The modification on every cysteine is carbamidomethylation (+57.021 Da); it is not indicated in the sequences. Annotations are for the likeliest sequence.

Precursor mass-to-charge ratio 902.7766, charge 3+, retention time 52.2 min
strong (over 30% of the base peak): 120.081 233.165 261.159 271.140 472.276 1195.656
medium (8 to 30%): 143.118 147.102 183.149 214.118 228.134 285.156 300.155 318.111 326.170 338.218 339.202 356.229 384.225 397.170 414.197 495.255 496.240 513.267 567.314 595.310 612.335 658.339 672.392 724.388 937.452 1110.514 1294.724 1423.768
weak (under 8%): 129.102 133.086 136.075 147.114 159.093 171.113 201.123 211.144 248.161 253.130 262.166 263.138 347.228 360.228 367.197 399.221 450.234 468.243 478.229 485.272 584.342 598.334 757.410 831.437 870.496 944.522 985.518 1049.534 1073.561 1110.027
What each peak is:
m/z 120.081: immonium F
m/z 129.102: y_1-H2O
m/z 147.114: y_1
m/z 233.165: a_2
m/z 248.161: y_2
m/z 261.159: b_2
m/z 326.170: internal-DPL
m/z 347.228: y_3
m/z 360.228: b_3
m/z 672.392: y_6
m/z 937.452: y_16++
m/z 1110.027: y_19++
Potential peptides:
1. LFVQVMDPAHEDKFDFDPLDVTK	90%
Mods: none
Formula: C124H184N28O38S
Precursor error: +1.2 ppm
Cleavages seen: 8 of 22
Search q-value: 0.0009
Peptide ends: one end was not made by the enzyme
Order not shown by the fragments: L1-F2, V5-D7, P8-D17, P18-D20

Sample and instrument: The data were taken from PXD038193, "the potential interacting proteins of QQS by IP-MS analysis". This sample is of Arabidopsis thaliana origin. Sample details: material: anthers; time: flower stage 12-15; genotype: wild type; extract: anti-FLAG immunoprecipitation. Proteolysis: trypsin. The mass spectrometer used was LTQ, with HCD as the fragmentation method.